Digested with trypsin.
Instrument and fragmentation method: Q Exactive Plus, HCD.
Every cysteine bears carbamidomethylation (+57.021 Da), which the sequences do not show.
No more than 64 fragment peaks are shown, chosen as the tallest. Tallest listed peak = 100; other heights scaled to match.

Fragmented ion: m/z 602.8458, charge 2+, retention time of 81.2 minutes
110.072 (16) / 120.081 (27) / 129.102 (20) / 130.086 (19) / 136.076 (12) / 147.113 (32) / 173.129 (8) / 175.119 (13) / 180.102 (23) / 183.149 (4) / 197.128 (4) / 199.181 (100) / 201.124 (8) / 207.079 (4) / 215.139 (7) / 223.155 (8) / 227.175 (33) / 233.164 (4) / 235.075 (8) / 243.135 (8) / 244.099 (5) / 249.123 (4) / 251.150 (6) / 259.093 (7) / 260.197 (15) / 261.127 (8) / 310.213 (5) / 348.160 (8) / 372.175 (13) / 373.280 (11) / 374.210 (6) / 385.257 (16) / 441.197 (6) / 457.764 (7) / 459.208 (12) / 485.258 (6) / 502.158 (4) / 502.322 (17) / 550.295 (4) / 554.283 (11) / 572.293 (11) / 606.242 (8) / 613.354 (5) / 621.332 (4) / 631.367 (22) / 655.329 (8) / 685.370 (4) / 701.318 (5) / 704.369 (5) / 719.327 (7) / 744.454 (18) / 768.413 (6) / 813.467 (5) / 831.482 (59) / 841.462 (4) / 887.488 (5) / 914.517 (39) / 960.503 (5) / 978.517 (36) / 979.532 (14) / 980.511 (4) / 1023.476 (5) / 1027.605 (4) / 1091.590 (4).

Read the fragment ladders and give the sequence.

The precursor m/z of 602.8458 at charge 2+ translates to a neutral mass of 1203.677 Da.

Here is the y series, read from the C-terminus and starting from water plus a proton (19.018):
y1 147.113: +128.095 = K
y2 260.197: +113.084 = L/I
y3 373.280: +113.083 = L/I
y4 502.322: +129.042 = E
y5 631.367: +129.045 = E
y6 744.454: +113.087 = L/I
y7 831.482: +87.028 = S
y8 978.517: +147.035 = M(+15.99)
Remaining mass between the last y ion and MH+: 226.17 = possibly L/I + L/I

In the b series, reading runs from the N-terminus and begins at a proton (1.007):
b2 227.175: +226.168 = possibly L/I + L/I
b3 374.210: +147.035 = M(+15.99)

From these steps alone: <226.168>M(ox)SLEELLK. Each L may be isoleucine.

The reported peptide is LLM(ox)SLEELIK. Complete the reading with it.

LL accounts for the 226.168 gap (calc. 226.168).
The peptide's calculated mass is 1203.678 Da.

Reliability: 99%
Assignments: 129.102 y1-H2O, 130.086 y1-NH3, 147.113 y1, 173.129 int. SL-CO, 199.181 a2, 201.124 int. SL, 207.079 int. M(ox)S-CO, 215.139 int. LE-CO, 227.175 b2, 235.075 int. M(ox)S, 243.135 int. LE, 259.093 int. EE, 260.197 y2, 261.127 int. LM(ox), 310.213 b3-CH4SO, 348.160 int. LM(ox)S, 372.175 int. LEE, 373.280 y3, 374.210 b3, 459.208 int. SLEE, 485.258 int. LEEL, 502.322 y4, 613.354 y5-H2O, 631.367 y5, 744.454 y6, 768.413 b7-CH4SO, 813.467 y7-H2O, 831.482 y7, 914.517 y8-CH4SO, 960.503 y8-H2O, 978.517 y8, 1027.605 y9-CH4SO